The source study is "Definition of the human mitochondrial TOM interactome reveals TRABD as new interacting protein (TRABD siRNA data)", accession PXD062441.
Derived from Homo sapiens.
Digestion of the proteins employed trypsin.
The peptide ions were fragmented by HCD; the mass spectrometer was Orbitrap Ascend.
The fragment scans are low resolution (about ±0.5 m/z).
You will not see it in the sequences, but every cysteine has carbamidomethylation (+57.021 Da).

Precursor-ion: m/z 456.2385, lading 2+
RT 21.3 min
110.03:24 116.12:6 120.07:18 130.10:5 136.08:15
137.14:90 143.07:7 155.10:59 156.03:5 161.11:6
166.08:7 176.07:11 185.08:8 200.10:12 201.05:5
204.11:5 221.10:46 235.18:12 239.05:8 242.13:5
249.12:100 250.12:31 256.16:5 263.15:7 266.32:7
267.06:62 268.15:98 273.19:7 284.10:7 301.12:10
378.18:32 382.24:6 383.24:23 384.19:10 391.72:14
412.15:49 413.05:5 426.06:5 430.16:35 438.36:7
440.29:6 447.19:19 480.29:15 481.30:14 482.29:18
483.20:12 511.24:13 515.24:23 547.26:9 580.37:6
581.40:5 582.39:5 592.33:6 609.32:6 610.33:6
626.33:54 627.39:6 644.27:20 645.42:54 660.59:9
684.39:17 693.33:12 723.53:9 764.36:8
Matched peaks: 110.03 is immonium H; 136.08 is immonium Y; 137.14 is y1-H2O+; 155.10 is y1+; 239.05 is a2+; 249.12 is b2-H2O+; 267.06 is b2+; 268.15 is y2+; 383.24 is y3+; 391.72 is y6++; 412.15 is b3-H2O+; 413.05 is b3-H2O+ isotope; 430.16 is b3+; 447.19 is precursor-H2O++; 482.29 is y4+; 511.24 is b4-H2O+; 644.27 is b5+; 645.42 is y5+; 764.36 is y6-H2O+
Ranked matches: {"EHYVDLK(+8)": "99%"}
Elemental formula: C35[13C]6H62N8[15N]2O13; Calculated mass: 910.4640 Da; Precursor error: -1.7 ppm; Backbone bonds with an ion: 6 of 6; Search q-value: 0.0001; Order not shown by the fragments: none